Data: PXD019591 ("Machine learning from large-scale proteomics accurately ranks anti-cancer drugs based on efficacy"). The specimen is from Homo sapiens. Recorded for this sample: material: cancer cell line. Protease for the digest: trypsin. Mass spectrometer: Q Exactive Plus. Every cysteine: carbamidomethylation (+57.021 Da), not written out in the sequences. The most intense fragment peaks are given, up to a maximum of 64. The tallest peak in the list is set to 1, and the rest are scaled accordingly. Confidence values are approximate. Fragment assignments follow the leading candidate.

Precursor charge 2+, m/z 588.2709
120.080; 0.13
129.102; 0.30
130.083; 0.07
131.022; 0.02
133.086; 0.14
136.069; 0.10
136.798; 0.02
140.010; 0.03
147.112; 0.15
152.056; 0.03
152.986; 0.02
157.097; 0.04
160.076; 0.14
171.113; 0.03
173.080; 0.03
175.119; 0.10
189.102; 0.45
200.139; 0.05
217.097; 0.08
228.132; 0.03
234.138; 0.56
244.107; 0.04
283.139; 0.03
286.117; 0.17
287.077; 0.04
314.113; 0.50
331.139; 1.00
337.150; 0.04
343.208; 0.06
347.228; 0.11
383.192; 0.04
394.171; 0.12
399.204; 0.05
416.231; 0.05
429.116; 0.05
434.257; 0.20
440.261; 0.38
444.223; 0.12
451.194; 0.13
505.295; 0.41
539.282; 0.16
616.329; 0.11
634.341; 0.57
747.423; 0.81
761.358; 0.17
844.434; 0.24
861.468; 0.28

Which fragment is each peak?
120.08 (imm F), 129.10 (y1-H2O), 140.01 (a1), 147.11 (y1), 200.14 (internal NL-CO), 217.10 (b2-H3PO4), 228.13 (internal NL), 287.08 (a2), 331.14 (b3-H3PO4), 347.23 (y3), 429.12 (b3), 434.26 (y4), 444.22 (b4-H3PO4), 505.30 (y5), 539.28 (precursor-H3PO4²⁺), 616.33 (y6-H2O), 634.34 (y6), 747.42 (y7), 861.47 (y8)

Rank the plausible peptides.
- S(ph)FNLEASLSK, 99%

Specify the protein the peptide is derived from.
Vacuolar protein sorting-associated protein 8 homolog (VPS8, Q8N3P4), residues 26 to 35.

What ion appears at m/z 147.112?
The ion at m/z 147.112 is y1, corresponding to the last residue (K), charge 1+.

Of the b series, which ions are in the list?
b3.